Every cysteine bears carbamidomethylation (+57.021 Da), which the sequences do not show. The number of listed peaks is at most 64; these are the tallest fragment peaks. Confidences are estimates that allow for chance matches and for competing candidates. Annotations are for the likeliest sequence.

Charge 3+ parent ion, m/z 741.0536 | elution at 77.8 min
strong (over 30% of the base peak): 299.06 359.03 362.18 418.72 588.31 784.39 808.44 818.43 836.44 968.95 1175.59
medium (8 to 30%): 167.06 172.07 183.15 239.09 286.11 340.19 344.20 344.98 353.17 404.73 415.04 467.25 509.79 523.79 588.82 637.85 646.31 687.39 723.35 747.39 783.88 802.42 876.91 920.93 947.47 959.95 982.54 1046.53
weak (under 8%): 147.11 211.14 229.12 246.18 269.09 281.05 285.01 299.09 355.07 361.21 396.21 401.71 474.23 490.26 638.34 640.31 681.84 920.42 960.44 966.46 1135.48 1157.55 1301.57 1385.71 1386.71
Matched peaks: 147.11 = y1 +K, 246.18 = y2 +V, 361.21 = y3 +D, 490.26 = y4 +E, 747.39 = y7 +GTV, 818.43 = y8 +A, 947.47 = y9 +E, 474.23 = y9²⁺, 1046.53 = y10 +V, 1175.59 = y11 +E, 1385.71 = y13 +PI, 723.35 = b6, 362.18 = b6²⁺, 836.44 = b7 +L, 418.72 = b7²⁺, 467.25 = b8²⁺ +P, 523.79 = b9²⁺ +I, 588.31 = b10²⁺ +E, 637.85 = b11²⁺ +V, 1157.55 = y11-H2O, 353.17 = b6-H2O²⁺, 1386.71 = b12-NH3, 808.44 = a7, 340.19 = int. PIE
Rank 1: VREHSNLPIEVEAGTVEDVK
How sure: 99%
Alternative assignments: none close
Chemical formula: C95H157N27O34
Theoretical neutral mass: 2220.1386 Da
Matched intensity: 43%
Taxon: Bdellovibrio bacteriovorus
Order not shown by the fragments: V1-N6, G14-V16

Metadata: Sample conditions: organism: Bdellovibrio bacteriovorus; material: cells; extract: whole cell extract; method: Q Exactive, HCD, 120 min gradient. Digestion was done with trypsin. Fragmentation technique: HCD.